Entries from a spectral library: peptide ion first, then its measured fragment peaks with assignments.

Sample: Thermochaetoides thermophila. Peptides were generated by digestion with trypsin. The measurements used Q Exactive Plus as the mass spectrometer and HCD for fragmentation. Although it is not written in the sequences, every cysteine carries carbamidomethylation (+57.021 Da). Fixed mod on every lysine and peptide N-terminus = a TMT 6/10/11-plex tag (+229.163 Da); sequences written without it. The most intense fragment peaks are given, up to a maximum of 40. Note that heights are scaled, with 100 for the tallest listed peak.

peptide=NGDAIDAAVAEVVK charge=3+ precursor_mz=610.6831
m/z 143.117 intensiteit 3 internal-AV-CO; m/z 171.112 intensiteit 7 internal-AV; m/z 173.092 intensiteit 3 internal-AE-CO; m/z 173.465 intensiteit 8; m/z 187.071 intensiteit 4 internal-DA; m/z 201.086 intensiteit 13 internal-AE; m/z 229.117 intensiteit 10 internal-ID; m/z 230.169 intensiteit 9 cleaved tag
m/z 258.107 intensiteit 3 internal-DAA; m/z 294.151 intensiteit 3; m/z 300.154 intensiteit 12 internal-DAI; m/z 327.691 intensiteit 3; m/z 350.694 intensiteit 20; m/z 376.274 intensiteit 62 y1; m/z 399.201 intensiteit 4; m/z 408.207 intensiteit 32
m/z 443.725 intensiteit 57; m/z 474.339 intensiteit 3; m/z 475.343 intensiteit 99 y2; m/z 479.244 intensiteit 39; m/z 516.260 intensiteit 10 b3; m/z 528.778 intensiteit 12; m/z 564.297 intensiteit 4; m/z 574.411 intensiteit 47 y3
m/z 587.297 intensiteit 40 b4; m/z 685.443 intensiteit 6 y4-H2O; m/z 700.381 intensiteit 16 b5; m/z 703.453 intensiteit 45 y4; m/z 774.490 intensiteit 54 y5; m/z 815.408 intensiteit 68 b6; m/z 873.558 intensiteit 9 y6; m/z 886.445 intensiteit 41 b7
m/z 929.487 intensiteit 5 a8; m/z 939.470 intensiteit 2 b8-H2O; m/z 944.592 intensiteit 2 y7; m/z 956.480 intensiteit 4; m/z 957.481 intensiteit 100 b8; m/z 1056.550 intensiteit 15 b9; m/z 1127.587 intensiteit 5 b10; m/z 1256.627 intensiteit 4 b11
Assignment confidence: firm

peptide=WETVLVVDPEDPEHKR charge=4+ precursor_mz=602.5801
m/z 136.075 intensiteit 2; m/z 171.149 intensiteit 3; m/z 175.119 intensiteit 2 y1; m/z 185.164 intensiteit 3 internal-VL-CO; m/z 213.159 intensiteit 2 internal-VL; m/z 230.170 intensiteit 2 cleaved tag; m/z 335.221 intensiteit 3 y3++; m/z 342.129 intensiteit 3 internal-DPE
m/z 364.202 intensiteit 2; m/z 376.275 intensiteit 2; m/z 412.888 intensiteit 7 y8+++; m/z 429.749 intensiteit 2; m/z 439.755 intensiteit 2 y5-NH3++; m/z 447.767 intensiteit 2; m/z 448.268 intensiteit 60 y5++; m/z 505.782 intensiteit 6 y6++
m/z 530.349 intensiteit 3; m/z 545.291 intensiteit 5 b2; m/z 570.303 intensiteit 5 y7++; m/z 610.317 intensiteit 3 y8-NH3++; m/z 618.330 intensiteit 5; m/z 618.829 intensiteit 100 y8++; m/z 628.327 intensiteit 7 b3-H2O; m/z 646.338 intensiteit 22 b3
m/z 667.831 intensiteit 2 y9-NH3++; m/z 676.343 intensiteit 21 y9++; m/z 701.379 intensiteit 2; m/z 717.417 intensiteit 3 a4; m/z 725.877 intensiteit 23 y10++; m/z 727.395 intensiteit 5 b4-H2O; m/z 744.406 intensiteit 2; m/z 745.407 intensiteit 49 b4
m/z 775.411 intensiteit 11 y11++; m/z 831.953 intensiteit 4 y12++; m/z 858.491 intensiteit 41 b5; m/z 895.529 intensiteit 4 y5; m/z 911.444 intensiteit 2; m/z 957.559 intensiteit 11 b6; m/z 1079.526 intensiteit 2; m/z 1080.530 intensiteit 2
Assignment confidence: firm

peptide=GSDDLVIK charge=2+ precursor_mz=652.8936
m/z 110.071 intensiteit 6; m/z 173.149 intensiteit 4; m/z 173.465 intensiteit 14; m/z 175.119 intensiteit 5; m/z 230.170 intensiteit 55 cleaved tag; m/z 248.180 intensiteit 15; m/z 287.190 intensiteit 7 b1; m/z 374.224 intensiteit 4 b2
m/z 376.275 intensiteit 50 y1; m/z 489.249 intensiteit 45 b3; m/z 489.358 intensiteit 43 y2; m/z 588.425 intensiteit 18 y3; m/z 604.276 intensiteit 75 b4; m/z 617.027 intensiteit 6; m/z 617.362 intensiteit 7; m/z 632.327 intensiteit 5
m/z 643.889 intensiteit 18 prec-H2O++; m/z 672.403 intensiteit 9; m/z 701.511 intensiteit 52 y4; m/z 717.359 intensiteit 35 b5; m/z 775.141 intensiteit 4; m/z 775.476 intensiteit 5; m/z 788.429 intensiteit 12 a6; m/z 815.429 intensiteit 4
m/z 816.429 intensiteit 52 b6; m/z 816.537 intensiteit 34 y5; m/z 818.468 intensiteit 4; m/z 901.513 intensiteit 6 a7; m/z 929.511 intensiteit 33 b7; m/z 931.560 intensiteit 5 y6; m/z 947.525 intensiteit 8; m/z 1018.595 intensiteit 7 y7
m/z 1075.621 intensiteit 20; m/z 1129.627 intensiteit 6; m/z 1130.636 intensiteit 7; m/z 1132.649 intensiteit 11; m/z 1146.656 intensiteit 25; m/z 1147.654 intensiteit 75; m/z 1149.664 intensiteit 64; m/z 1150.663 intensiteit 100
Assignment confidence: firm